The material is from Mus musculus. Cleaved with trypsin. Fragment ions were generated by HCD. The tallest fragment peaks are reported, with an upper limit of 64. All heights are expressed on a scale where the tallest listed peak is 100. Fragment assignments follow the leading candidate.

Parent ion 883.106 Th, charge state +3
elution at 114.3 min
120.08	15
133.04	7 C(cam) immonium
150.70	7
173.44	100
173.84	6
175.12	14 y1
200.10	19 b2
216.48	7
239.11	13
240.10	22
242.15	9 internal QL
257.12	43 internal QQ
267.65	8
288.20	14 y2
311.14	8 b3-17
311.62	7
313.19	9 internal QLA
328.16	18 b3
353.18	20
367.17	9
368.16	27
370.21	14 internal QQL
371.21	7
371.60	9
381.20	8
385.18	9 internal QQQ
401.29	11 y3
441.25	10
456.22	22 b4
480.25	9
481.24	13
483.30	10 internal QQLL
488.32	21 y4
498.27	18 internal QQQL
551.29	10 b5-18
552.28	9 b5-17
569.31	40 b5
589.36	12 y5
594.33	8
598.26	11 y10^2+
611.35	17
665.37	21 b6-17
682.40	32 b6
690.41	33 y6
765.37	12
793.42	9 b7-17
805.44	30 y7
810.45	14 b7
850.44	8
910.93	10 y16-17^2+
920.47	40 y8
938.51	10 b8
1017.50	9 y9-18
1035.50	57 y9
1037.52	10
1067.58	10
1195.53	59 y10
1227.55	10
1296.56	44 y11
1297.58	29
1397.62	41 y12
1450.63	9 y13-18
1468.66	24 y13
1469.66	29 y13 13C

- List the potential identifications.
  1. AQQQLLQQQLATTC[Carbamidomethyl]DDDTTSLLR: 0.99

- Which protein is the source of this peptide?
  Afadin- and alpha-actinin-binding protein (Ssx2ip, Q8VC66), residues 400 to 422.